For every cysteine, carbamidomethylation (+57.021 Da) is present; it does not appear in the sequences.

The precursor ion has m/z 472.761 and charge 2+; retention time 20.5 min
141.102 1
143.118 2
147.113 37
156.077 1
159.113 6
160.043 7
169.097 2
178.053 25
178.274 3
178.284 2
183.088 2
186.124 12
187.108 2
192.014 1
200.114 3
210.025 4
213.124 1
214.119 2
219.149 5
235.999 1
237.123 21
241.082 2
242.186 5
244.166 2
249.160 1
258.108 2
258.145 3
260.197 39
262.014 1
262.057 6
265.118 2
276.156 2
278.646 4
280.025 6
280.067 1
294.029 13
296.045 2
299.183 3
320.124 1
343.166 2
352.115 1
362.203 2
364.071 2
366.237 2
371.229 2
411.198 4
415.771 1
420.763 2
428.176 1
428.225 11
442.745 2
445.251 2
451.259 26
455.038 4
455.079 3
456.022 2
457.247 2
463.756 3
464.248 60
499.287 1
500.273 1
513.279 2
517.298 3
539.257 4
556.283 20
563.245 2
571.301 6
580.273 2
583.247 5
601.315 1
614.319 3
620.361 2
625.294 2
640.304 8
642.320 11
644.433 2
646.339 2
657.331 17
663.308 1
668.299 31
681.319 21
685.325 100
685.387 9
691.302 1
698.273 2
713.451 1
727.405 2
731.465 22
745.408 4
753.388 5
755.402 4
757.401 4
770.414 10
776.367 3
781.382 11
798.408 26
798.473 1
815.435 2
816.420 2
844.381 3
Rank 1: (+43.01)-RVEQEIK - probable, 85%
Elemental formula: C39H69N13O14
Share of listed intensity explained: 56%
Order not fixed by the main ion series: none
Peak assignments:
147.113  y1
260.197  y2
517.298  y4
646.339  y5
745.408  y6
200.114  b1
299.183  b2
428.225  b3
556.283  b4
278.646  b4++
685.325  b5
343.166  b5++
798.408  b6
242.186  y2-H2O
371.229  y3-H2O
499.287  y4-H2O
500.273  y4-NH3
727.405  y6-H2O
411.198  b3-NH3
539.257  b4-NH3
668.299  b5-NH3
781.382  b6-NH3
657.331  a5
770.414  a6
463.756  parent-H2O++
464.248  parent-NH3++
258.108  int EQ

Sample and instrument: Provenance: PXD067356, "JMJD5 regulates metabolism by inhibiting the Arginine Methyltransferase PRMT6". Organisms in this study: Homo sapiens and Mus musculus. Recorded for this sample: genotype: JMJD5 catalytically dead mutant. Enzyme used for proteolysis: trypsin. Fragmentation was carried out by HCD, with Orbitrap Fusion Lumos as the instrument.